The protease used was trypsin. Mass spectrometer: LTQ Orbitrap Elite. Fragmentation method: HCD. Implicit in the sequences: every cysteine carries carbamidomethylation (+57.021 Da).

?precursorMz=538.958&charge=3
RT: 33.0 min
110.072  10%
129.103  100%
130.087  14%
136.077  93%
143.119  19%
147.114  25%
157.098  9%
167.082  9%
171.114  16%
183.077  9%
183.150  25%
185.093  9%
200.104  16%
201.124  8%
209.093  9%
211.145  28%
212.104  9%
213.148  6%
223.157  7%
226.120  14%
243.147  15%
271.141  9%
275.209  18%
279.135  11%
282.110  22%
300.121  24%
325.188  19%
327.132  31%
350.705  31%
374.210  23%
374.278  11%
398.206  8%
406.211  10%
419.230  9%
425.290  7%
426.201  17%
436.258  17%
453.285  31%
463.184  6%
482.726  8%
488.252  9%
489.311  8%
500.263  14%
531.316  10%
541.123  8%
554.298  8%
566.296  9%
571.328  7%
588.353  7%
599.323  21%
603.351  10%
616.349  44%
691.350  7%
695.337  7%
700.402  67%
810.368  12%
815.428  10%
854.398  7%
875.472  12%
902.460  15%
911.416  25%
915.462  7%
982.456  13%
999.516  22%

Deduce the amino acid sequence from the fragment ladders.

The precursor, m/z 538.958 with charge state 3+, has neutral mass 1613.852 Da.

For the y series, read from the C-terminus and start from water plus a proton (19.018):
y1 147.114: +128.096 = K
y2 275.209: +128.095 = K
y3 374.278: +99.069 = V
y4 489.311: +115.033 = D
y5 603.351: +114.040 = N
y6 700.402: +97.051 = P
y7 815.428: +115.026 = D
y8 902.460: +87.032 = S
y9 999.516: +97.056 = P
MH+ - last y ion: 615.34 = residues not identified by this step

Starting from a proton (1.007), the b series reads from the N-terminus:
b2 243.147: +242.140 = maybe E + L/I, or K + N; order not shown
b4 453.285: +210.138 = maybe L/I + P; order not shown
b5 616.349: +163.064 = Y
b? 915.462: +299.113 = residues not identified by this step

So far the sequence reads [gap 242.140][gap 210.138]YPSDPNDVKK, with masses in place of the unread parts.

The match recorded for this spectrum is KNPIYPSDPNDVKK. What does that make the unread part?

KN accounts for the 242.140 gap (calc. 242.138).
PI accounts for the 210.138 gap (calc. 210.137).
The peptide's calculated mass is 1613.841 Da.

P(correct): 0.99
Ion assignments: 147.114 -> y1, 275.209 -> y2, 374.278 -> y3, 489.311 -> y4, 603.351 -> y5, 700.402 -> y6, 350.705 -> y6 2+, 815.428 -> y7, 902.460 -> y8, 999.516 -> y9, 500.263 -> y9 2+, 243.147 -> b2, 453.285 -> b4, 616.349 -> b5, 915.462 -> b8, 129.103 -> y1-H2O, 130.087 -> y1-NH3, 226.120 -> b2-NH3, 436.258 -> b4-NH3, 599.323 -> b5-NH3, 425.290 -> a4, 588.353 -> a5, 157.098 -> internal PS-CO, 167.082 -> internal PS-H2O, 183.150 -> internal PI-CO, 185.093 -> internal PS, 211.145 -> internal PI, 212.104 -> internal NP, 282.110 -> internal PSD-H2O, 300.121 -> internal PSD, 325.188 -> internal NPI, 327.132 -> internal DPN, 374.210 -> internal PIY, 426.201 -> internal PNDV, 463.184 -> internal YPSD, 488.252 -> internal NPIY, 554.298 -> internal PNDVK, 136.077 -> imm(Y)